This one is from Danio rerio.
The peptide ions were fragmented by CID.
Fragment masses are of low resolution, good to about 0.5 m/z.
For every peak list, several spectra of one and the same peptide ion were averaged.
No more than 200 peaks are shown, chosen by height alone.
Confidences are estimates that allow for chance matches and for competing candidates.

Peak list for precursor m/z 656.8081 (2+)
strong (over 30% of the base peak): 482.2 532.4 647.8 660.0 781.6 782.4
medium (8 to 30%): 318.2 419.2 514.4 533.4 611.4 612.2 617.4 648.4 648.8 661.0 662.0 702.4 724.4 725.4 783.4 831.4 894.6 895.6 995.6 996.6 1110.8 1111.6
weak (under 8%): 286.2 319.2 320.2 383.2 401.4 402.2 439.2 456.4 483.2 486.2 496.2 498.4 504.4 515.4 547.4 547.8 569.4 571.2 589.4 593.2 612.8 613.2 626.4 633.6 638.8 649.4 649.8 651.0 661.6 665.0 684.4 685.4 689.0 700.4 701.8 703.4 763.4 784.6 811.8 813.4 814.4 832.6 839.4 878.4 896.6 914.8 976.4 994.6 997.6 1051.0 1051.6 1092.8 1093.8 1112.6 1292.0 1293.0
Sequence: AMDTLGLEYGDK
Confidence: confident, 99%
Formula: C56H89N13O21S | Calculated mass: 1311.6017 Da | Intensity explained: 57%
Interpreted peaks:
m/z 318.2: b(3)
m/z 419.2: b(4)
m/z 482.2: y(4)
m/z 483.2: y(4) 13C
m/z 504.4: a(5)
m/z 514.4: b(5)-H2O
m/z 515.4: b(5)-H2O 13C
m/z 532.4: b(5)
m/z 533.4: b(5) 13C
m/z 589.4: b(6)
m/z 611.4: y(5)
m/z 647.8: precursor-H2O++
m/z 684.4: b(7)-H2O
m/z 702.4: b(7)
m/z 703.4: b(7) 13C
m/z 724.4: y(6)
m/z 725.4: y(6) 13C
m/z 763.4: y(7)-H2O
m/z 781.6: y(7)
m/z 782.4: y(7) 13C
m/z 813.4: b(8)-H2O
m/z 831.4: b(8)
m/z 832.6: b(8) 13C
m/z 894.6: y(8)
m/z 895.6: y(8) 13C
m/z 994.6: b(9)
m/z 995.6: y(9)
m/z 996.6: y(9) 13C
m/z 1051.6: b(10)
m/z 1110.8: y(10)